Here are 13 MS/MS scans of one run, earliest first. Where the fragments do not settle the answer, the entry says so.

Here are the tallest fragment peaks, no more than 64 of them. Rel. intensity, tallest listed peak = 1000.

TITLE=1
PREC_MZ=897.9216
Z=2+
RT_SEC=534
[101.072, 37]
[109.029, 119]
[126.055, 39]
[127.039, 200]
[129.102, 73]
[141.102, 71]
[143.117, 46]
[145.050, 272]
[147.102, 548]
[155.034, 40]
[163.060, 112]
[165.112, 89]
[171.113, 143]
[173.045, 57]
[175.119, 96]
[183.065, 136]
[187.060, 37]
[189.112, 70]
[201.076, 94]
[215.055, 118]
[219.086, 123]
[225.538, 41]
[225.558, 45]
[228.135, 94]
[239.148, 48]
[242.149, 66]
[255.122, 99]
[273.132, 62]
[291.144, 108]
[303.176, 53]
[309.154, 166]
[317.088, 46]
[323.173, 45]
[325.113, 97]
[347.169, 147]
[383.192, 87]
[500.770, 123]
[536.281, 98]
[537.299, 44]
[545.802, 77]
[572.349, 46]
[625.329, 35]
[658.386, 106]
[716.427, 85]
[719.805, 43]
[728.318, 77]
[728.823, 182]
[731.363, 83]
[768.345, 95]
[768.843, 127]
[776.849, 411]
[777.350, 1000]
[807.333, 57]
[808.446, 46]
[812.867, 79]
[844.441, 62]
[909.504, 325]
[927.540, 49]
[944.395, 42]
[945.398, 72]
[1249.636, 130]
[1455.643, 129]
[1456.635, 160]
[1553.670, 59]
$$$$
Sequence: VAAPPGANTAHTNC[Carbamidomethyl]EGAR picked at isotope +1
Match confidence: 60%
Competing matches: VAAPPGAN[Deamidated]TAHTNC[Carbamidomethyl]EGAR [20%]
Annotation (best match):
143.117: a2
171.113: b2
175.119: y1
242.149: b3
303.176: y3
719.805: y14-NH3++
728.318: y14++
728.823: y14++ isotope
768.345: y15-NH3++
768.843: y15-NH3++ isotope
776.849: y15++
777.350: y15++ isotope
807.333: y7
944.395: y8
945.398: y8 isotope
1455.643: y14
1456.635: y14 isotope

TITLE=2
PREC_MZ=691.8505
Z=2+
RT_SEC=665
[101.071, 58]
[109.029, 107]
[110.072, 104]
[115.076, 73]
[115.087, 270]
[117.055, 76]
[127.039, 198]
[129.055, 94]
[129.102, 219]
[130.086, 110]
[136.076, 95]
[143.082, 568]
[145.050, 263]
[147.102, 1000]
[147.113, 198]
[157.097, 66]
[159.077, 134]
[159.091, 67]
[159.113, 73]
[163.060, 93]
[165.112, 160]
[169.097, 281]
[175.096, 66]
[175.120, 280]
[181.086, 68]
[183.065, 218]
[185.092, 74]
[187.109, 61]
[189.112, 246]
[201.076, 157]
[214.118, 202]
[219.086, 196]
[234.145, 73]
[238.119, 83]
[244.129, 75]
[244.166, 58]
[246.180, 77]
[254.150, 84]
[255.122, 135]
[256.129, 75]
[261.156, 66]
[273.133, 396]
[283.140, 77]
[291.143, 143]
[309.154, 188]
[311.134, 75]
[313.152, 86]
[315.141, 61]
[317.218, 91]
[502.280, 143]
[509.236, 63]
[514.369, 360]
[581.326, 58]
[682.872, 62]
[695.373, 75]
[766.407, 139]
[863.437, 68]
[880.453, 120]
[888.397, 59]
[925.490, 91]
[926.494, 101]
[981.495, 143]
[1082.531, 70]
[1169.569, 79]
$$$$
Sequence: AAASTTNANTYAVK
Match confidence: 99%
Precursor mass error: +1.9 ppm
Cleavage: one end was not made by the enzyme
Annotation:
115.087: a2
129.102: y1-H2O
130.086: y1-NH3
136.076: immonium Y
143.082: b2
147.113: y1
214.118: b3
246.180: y2
283.140: b4-H2O
317.218: y3
581.326: y5
695.373: y6
766.407: y7
863.437: y8-NH3
880.453: y8
981.495: y9
1082.531: y10
1169.569: y11

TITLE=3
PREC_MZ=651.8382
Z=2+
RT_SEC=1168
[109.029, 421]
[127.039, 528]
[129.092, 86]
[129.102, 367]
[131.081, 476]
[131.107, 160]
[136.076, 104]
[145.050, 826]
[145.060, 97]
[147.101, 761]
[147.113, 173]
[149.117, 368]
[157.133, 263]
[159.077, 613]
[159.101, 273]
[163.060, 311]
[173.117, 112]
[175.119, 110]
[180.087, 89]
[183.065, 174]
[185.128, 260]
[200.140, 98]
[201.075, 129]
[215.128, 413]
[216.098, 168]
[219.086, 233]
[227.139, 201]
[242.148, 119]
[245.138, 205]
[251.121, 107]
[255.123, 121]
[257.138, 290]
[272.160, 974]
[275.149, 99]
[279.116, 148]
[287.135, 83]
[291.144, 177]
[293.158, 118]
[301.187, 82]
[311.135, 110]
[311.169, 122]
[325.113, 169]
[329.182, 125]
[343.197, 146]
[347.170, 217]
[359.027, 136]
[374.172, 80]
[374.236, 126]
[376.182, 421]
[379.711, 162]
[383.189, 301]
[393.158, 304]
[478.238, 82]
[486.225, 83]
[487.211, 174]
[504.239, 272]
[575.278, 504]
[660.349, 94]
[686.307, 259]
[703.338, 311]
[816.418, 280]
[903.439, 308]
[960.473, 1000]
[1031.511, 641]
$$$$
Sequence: SALAGSLQAQGGDK
Match confidence: 99%
Precursor mass error: +3.3 ppm
Protein's organism: Chlamydomonas reinhardtii
Cleavage: one end was not made by the enzyme
Annotation:
129.102: y1-H2O
131.081: a2
147.113: y1
159.077: b2
216.098: int AGS
242.148: int LAG
272.160: b3
311.169: int SLQ-H2O
329.182: int SLQ
343.197: b4
376.182: y4
486.225: y5-H2O
487.211: y5-NH3
504.239: y5
575.278: y6
686.307: y7-NH3
703.338: y7
816.418: y8
960.473: y10
1031.511: y11

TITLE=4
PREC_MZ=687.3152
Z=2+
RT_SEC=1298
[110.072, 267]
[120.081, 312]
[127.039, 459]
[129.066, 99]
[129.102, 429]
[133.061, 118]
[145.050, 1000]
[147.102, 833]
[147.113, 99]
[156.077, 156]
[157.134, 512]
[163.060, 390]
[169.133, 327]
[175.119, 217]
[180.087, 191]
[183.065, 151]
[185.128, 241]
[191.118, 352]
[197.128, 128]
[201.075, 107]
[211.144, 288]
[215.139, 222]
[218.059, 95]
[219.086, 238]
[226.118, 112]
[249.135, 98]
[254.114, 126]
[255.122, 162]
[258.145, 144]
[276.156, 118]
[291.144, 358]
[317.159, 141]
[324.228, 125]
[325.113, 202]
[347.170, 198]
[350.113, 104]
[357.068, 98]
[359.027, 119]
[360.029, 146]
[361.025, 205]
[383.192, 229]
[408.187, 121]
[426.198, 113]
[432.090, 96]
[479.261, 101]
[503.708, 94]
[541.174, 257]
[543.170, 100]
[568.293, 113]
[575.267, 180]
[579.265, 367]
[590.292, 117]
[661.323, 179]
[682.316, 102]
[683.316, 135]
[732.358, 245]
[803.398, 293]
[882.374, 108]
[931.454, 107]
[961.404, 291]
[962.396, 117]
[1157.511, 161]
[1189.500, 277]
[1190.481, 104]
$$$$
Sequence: ALSSSNMDYTQR picked at isotope +1
Match confidence: 25%
Annotation:
157.134: a2
175.119: y1
185.128: b2
682.316: y5
683.316: y5 isotope

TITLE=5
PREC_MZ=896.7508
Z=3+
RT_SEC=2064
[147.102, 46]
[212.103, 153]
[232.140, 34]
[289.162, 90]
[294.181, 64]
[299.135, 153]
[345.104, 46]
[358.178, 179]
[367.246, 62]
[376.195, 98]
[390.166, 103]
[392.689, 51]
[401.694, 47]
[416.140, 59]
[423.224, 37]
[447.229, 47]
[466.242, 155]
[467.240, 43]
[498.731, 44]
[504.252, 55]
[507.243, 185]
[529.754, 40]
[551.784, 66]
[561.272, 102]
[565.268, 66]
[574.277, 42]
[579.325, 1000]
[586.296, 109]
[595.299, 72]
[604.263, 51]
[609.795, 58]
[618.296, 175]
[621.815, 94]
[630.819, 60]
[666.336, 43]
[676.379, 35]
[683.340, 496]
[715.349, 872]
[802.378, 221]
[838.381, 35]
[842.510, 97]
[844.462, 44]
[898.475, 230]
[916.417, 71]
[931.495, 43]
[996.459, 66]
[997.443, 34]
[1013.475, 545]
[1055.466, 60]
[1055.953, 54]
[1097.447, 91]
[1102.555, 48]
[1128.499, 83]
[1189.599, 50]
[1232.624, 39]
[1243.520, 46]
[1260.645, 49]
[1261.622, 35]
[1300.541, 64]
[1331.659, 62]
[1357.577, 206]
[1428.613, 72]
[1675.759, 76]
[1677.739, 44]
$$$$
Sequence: unknown

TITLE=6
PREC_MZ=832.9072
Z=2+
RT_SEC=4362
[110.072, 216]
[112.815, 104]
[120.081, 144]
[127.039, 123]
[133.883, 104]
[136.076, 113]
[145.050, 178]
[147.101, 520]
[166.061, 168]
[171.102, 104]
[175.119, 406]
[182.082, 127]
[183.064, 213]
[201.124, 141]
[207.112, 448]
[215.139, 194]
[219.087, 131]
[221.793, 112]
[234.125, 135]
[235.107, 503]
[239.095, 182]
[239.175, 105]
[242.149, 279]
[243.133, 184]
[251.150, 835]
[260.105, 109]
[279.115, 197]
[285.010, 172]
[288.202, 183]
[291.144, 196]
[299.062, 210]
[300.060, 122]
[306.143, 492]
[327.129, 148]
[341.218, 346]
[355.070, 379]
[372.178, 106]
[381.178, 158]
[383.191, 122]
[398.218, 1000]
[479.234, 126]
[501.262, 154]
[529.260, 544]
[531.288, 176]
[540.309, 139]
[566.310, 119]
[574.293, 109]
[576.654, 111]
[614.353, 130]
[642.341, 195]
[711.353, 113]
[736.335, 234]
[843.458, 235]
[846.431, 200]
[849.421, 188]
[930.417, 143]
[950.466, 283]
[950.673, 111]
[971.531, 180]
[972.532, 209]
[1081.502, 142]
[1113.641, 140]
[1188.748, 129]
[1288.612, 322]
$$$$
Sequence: SFAASNDGAAQLNLER picked at isotope +1
Match confidence: 40%
Competing matches: SFAASN[Deamidated]DGAAQLNLER [15%]
Annotation (best match):
120.081: immonium F
175.119: y1
207.112: a2
235.107: b2
306.143: b3
531.288: y4
843.458: y7
971.531: y9
972.532: y9 isotope

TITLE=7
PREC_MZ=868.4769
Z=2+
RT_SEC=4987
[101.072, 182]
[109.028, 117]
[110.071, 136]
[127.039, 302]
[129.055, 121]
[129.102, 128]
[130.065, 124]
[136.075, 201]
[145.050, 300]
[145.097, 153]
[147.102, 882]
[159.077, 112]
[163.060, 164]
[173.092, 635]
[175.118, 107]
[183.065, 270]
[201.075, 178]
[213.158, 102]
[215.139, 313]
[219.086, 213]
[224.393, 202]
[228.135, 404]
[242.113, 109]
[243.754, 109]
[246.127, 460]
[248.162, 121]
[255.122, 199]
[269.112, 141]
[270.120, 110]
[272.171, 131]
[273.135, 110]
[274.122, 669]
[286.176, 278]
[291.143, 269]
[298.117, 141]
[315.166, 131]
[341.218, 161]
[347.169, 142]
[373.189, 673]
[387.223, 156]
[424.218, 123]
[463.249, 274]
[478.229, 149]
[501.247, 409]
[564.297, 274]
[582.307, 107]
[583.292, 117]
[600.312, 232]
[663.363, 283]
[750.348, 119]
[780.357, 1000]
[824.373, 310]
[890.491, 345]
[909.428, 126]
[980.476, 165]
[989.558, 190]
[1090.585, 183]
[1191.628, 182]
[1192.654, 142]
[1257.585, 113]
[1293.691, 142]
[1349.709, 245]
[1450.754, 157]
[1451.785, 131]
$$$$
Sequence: TAITGTTTVNIVTSQTK
Match confidence: 99%
Precursor mass error: +1.7 ppm
Cleavage: one end was not made by the enzyme
Annotation:
101.072: immonium Q
129.102: y1-H2O
145.097: a2
173.092: b2
248.162: y2
286.176: b3
315.166: int TVN
387.223: b4
463.249: y4
564.297: y5
663.363: y6
890.491: y8
989.558: y9
1349.709: y13
1450.754: y14

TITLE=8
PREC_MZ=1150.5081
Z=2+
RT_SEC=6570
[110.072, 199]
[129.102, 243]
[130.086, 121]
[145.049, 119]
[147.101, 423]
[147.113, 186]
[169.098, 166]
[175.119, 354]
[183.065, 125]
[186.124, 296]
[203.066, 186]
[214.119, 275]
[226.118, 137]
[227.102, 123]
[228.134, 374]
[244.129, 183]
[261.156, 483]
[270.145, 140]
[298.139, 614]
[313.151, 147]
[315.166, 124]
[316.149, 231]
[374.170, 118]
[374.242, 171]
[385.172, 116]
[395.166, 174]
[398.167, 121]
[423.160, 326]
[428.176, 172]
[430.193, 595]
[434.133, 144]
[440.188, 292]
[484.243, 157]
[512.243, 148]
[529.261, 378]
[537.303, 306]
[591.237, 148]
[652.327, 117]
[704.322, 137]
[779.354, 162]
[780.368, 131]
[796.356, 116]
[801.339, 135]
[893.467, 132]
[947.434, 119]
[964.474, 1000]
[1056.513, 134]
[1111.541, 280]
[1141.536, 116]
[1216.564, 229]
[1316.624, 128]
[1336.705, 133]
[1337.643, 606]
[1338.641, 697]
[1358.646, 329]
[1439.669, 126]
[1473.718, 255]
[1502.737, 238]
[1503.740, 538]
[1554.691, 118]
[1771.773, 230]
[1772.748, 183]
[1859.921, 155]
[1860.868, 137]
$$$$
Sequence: DSINVGC[Carbamidomethyl]DTPEFPSQ[Deamidated]DYINK
Match confidence: 50%
Competing matches: DSINVGC[Carbamidomethyl]DTPEFPSQDYINK picked at isotope +1 [40%]
Protein's organism: Chlamydomonas reinhardtii
Annotation (best match):
129.102: y1-H2O
130.086: y1-NH3
147.113: y1
203.066: b2
244.129: y2-NH3
261.156: y2
298.139: b3-H2O
315.166: int SIN
316.149: b3
374.170: int PEF
374.242: y3
430.193: b4
434.133: int GC[Carbamidomethyl]DT
512.243: b5-NH3
529.261: b5
537.303: y4
652.327: y5
947.434: y8-H2O
1338.641: y11
1439.669: y12
1554.691: y13
1771.773: y15

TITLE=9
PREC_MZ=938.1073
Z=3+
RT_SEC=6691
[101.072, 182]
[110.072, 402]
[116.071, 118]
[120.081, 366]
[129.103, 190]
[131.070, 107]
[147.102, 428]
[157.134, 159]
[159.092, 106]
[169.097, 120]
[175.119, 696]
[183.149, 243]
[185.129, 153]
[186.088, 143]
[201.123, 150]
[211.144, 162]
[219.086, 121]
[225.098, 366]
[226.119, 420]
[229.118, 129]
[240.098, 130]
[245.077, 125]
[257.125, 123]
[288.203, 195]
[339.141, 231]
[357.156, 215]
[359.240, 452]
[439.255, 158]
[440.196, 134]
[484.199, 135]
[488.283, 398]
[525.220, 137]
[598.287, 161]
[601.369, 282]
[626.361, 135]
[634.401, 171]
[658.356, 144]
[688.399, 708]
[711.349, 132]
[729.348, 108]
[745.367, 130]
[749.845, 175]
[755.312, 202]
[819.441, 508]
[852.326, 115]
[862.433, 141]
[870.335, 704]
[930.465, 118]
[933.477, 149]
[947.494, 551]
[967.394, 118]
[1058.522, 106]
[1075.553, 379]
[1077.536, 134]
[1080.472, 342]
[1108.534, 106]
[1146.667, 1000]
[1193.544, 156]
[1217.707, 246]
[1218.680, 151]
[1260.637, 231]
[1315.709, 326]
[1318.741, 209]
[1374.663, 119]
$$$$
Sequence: SHNWTEDPILDENGQQQMSIEAIR picked at isotope +1
Match confidence: 95%
Protein's organism: Chlamydomonas reinhardtii
Annotation:
101.072: immonium Q
110.072: immonium H
157.134: int AI-CO
159.092: immonium W
175.119: y1
183.149: int PI-CO
185.129: int AI
186.088: int GQ
201.123: int SI
211.144: int PI
225.098: b2
229.118: int LD
245.077: int ED
257.125: int QQ
288.203: y2
339.141: b3
359.240: y3
439.255: int DPIL
484.199: b8++
488.283: y4
525.220: b4
601.369: y5
688.399: y6
755.312: b6
819.441: y7
852.326: b7-H2O
870.335: b7
930.465: y8-NH3
947.494: y8
967.394: b8
1058.522: y9-NH3
1075.553: y9
1080.472: b9
1260.637: y11

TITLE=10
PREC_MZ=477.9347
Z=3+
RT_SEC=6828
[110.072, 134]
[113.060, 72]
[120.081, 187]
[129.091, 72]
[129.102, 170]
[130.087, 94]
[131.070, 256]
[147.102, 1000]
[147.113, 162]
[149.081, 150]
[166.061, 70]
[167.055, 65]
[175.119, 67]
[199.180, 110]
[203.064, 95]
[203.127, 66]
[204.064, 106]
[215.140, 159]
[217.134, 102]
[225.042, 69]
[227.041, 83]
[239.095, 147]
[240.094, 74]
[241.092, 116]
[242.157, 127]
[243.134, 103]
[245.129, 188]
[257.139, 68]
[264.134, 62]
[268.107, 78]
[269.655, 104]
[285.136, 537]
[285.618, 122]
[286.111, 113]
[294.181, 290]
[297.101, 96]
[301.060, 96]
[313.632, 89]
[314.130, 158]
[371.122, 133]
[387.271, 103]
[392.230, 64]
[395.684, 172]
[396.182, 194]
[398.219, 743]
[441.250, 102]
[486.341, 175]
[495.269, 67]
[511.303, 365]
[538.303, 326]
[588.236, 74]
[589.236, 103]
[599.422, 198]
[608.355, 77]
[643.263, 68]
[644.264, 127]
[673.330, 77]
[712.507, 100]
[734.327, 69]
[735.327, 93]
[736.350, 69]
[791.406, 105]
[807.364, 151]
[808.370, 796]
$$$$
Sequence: FHIIPPSTPFFK picked at isotope +1
Match confidence: 99%
Annotation:
110.072: immonium H
120.081: immonium F
129.102: y1-H2O
130.087: y1-NH3
147.113: y1
257.139: a2
269.655: y4++
285.136: b2
294.181: y2
398.219: b3
441.250: y3
511.303: b4
538.303: y4
608.355: b5

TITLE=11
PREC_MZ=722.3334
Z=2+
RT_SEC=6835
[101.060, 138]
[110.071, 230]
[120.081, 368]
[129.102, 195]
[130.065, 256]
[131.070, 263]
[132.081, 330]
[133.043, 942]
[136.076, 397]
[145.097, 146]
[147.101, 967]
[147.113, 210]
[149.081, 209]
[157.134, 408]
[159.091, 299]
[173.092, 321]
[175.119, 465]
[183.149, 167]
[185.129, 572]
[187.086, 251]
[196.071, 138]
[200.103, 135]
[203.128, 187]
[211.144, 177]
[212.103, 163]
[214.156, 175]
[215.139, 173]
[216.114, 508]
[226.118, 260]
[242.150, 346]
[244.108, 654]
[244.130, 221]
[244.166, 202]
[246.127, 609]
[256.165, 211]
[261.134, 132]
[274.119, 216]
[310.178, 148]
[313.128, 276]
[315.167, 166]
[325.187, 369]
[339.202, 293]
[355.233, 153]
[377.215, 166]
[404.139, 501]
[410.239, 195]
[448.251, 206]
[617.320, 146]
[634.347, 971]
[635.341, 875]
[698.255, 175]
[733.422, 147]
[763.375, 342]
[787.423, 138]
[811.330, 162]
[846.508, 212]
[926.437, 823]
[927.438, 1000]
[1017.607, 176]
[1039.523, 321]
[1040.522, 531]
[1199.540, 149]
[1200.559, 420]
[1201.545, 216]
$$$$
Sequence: GWC[Carbamidomethyl]IYEWATTR picked at isotope +1
Match confidence: 99%
Protein's organism: Chlamydomonas reinhardtii
Annotation:
133.043: immonium C(cam)
136.076: immonium Y
159.091: immonium W
175.119: y1
216.114: a2
244.108: b2
377.215: y3
404.139: b3
448.251: y4
763.375: y6
926.437: y7
927.438: y7 isotope
1039.523: y8
1040.522: y8 isotope
1199.540: y9

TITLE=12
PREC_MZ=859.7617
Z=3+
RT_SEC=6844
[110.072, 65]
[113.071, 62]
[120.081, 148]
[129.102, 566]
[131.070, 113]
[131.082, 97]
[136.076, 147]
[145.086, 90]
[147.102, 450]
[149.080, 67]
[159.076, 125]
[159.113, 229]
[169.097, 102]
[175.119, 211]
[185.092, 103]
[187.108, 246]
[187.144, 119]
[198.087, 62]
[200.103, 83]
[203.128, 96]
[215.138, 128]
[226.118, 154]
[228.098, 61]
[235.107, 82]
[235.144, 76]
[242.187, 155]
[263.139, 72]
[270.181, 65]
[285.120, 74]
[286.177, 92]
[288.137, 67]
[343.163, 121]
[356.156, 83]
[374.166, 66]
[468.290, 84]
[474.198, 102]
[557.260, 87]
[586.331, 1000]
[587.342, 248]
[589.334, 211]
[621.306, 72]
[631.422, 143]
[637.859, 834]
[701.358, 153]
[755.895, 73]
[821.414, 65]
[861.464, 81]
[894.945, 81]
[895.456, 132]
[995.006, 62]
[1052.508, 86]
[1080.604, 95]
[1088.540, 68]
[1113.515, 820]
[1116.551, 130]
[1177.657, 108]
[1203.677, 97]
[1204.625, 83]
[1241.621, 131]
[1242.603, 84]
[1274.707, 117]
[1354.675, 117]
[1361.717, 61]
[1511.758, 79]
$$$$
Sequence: VSGTGADSLFMGVLKPAEDDPNTVR picked at isotope +1
Match confidence: 99%
Protein's organism: Chlamydomonas reinhardtii
Annotation:
120.081: immonium F
159.113: a2
169.097: b2-H2O
175.119: y1
187.108: b2
226.118: b3-H2O
270.181: int GVL
288.137: int MGV
557.260: y10++
586.331: y5
621.306: y11++
701.358: y6
755.895: y14++
821.414: y15++
894.945: y16++
995.006: y18++
1052.508: y19++
1113.515: y10
1116.551: y21++
1241.621: y11
1354.675: y12

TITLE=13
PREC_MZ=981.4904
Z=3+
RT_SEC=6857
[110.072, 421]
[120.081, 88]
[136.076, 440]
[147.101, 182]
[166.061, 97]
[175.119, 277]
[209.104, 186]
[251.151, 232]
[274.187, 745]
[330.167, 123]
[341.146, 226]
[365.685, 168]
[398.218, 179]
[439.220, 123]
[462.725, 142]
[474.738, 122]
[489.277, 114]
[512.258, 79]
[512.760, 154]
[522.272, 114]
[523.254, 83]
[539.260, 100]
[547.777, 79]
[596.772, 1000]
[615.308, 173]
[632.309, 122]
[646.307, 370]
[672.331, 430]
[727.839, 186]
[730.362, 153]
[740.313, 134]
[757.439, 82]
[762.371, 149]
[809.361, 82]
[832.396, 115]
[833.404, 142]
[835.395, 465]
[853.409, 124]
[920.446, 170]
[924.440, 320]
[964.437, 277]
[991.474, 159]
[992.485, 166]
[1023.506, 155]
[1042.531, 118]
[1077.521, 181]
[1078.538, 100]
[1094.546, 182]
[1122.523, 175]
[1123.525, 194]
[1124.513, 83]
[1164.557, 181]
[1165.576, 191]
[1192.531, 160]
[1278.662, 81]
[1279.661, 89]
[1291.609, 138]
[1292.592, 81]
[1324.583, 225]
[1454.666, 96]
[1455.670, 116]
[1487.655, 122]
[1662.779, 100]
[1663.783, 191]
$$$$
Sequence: TAHSDEVLAVAIAPDQSIMASASADNSIR picked at isotope +2
Match confidence: 90%
Annotation:
110.072: immonium H
175.119: y1
341.146: int PDQ
462.725: b9++
489.277: y4
512.258: b10++
512.760: b10++ isotope
547.777: b11++
740.313: b7
762.371: y7
833.404: y8
835.395: b8-H2O
853.409: b8
920.446: y9
924.440: b9
991.474: y10
992.485: y10 isotope
1023.506: b10
1094.546: b11
1122.523: y11
1123.525: y11 isotope
1278.662: b13
1279.661: b13 isotope
1662.779: y16
1663.783: y16 isotope

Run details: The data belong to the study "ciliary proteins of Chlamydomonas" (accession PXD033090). The specimen is from Chlamydomonas reinhardtii. Experimental condition: strain: 21gr (CC-1690, mt+); genotype: wild type; material: cilia. Cleavage enzyme: trypsin. These are HCD spectra acquired on Q Exactive HF.